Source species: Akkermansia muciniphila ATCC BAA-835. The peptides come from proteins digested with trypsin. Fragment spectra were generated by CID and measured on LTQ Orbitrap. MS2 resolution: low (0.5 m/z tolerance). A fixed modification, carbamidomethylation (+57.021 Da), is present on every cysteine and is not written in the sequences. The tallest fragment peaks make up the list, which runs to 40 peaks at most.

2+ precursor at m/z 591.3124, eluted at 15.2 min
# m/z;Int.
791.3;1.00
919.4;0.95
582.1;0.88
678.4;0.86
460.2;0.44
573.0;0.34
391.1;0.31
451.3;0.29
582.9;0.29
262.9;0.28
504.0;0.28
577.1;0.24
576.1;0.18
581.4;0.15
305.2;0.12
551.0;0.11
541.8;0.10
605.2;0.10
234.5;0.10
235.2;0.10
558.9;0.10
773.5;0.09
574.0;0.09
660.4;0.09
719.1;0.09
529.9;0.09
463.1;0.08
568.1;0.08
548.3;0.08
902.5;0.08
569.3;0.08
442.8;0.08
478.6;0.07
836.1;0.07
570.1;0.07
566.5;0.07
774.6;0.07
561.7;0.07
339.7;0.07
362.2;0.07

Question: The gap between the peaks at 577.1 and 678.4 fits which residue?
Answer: The distance between the peaks is 101.3, which fits the residue mass of threonine (T), 101.0.

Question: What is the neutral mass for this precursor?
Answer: The calculation (m/z − 1.00728) × 2 returns 1180.610 Da.

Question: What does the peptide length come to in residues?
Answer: 11 amino acid residues.

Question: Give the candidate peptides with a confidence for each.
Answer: VYQITNTGGTK
Confidence: 0.99

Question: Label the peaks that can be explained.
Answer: 262.9 (b2), 305.2 (y3), 339.7 (y7^2), 362.2 (y4), 391.1 (b3), 451.3 (y9-H2O^2), 460.2 (y9^2), 463.1 (y5), 504.0 (b4), 541.8 (y10^2), 577.1 (y6), 582.1 (prec-H2O^2), 605.2 (b5), 678.4 (y7), 719.1 (b6), 791.3 (y8), 902.5 (y9-NH3), 919.4 (y9)

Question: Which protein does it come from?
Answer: Outer membrane autotransporter barrel domain protein (Amuc_1039, B2UQY0), residues 441 to 451; the same sequence is also encoded elsewhere (other genes: 1).

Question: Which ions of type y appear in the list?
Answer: y3, y4, y5, y6, y7, y8, y9 and y10.